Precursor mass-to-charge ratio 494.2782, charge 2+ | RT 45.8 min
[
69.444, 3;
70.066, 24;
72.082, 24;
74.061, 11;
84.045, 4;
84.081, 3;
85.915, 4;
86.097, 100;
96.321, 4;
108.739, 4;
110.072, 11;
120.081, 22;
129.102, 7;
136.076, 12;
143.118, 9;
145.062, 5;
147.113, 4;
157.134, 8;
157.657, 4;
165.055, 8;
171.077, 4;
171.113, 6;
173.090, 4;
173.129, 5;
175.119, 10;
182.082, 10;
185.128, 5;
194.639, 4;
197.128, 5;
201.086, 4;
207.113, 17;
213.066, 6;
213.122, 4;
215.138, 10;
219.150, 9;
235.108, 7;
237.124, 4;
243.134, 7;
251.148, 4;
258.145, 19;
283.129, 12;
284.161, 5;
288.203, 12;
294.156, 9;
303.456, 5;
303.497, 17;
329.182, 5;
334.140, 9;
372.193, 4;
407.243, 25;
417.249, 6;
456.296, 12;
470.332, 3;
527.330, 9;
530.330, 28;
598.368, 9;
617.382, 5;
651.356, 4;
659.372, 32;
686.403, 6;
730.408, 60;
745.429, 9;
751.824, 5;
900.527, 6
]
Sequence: SGLAELELR - 0.99
Modified residues: none | Share of listed intensity explained: 40% | Cleavages seen: 7 of 8 | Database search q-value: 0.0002 | Source protein: Pyridoxal-dependent decarboxylase domain-containing protein 1 (Dmel\CG1486, Q9VRG8) | Residues: 40-48 | Stretches of unproven order: S1-G2
Fragment assignments: 84.045 = imm. E-H2O | 86.097 = imm. L/I | 145.062 = b2 | 175.119 = y1 | 258.145 = b3 | 288.203 = y2 | 329.182 = b4 | 417.249 = y3 | 530.330 = y4 | 659.372 = y5 | 730.408 = y6

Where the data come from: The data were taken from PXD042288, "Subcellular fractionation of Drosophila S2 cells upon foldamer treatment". Organism: Drosophila melanogaster. The sample: material: cultured cells; medium: Schneider's Drosophila medium; time: 48 h. Enzyme: trypsin. The peptide ions were fragmented by HCD; the mass spectrometer was Q Exactive HF.